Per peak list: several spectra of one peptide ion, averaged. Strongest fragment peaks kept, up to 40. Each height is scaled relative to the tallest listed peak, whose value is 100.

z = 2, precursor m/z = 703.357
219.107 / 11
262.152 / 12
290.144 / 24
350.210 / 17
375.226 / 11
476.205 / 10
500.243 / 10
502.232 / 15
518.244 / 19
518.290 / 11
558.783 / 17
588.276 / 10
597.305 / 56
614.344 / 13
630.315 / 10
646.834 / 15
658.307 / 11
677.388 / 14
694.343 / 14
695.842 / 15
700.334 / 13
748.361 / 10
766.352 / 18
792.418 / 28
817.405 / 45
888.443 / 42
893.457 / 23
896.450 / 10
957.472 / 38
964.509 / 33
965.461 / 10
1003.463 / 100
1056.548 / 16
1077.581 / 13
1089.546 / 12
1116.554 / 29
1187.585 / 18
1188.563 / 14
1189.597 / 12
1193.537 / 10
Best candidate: FAALDANGDGVLSR (prob. 99%)
Mods: none
Matched intensity: 46%
Fragment ions: 219.107: b2, 262.152: y2, 290.144: b3, 375.226: y3, 500.243: b5-H2O, 502.232: y10^2, 518.244: b5, 558.783: y11^2, 694.343: p-H2O^2, 817.405: y8, 888.443: y9, 1003.463: y10, 1116.554: y11, 1187.585: y12

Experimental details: The sample comes from Zea mays. Fragmentation type: CID.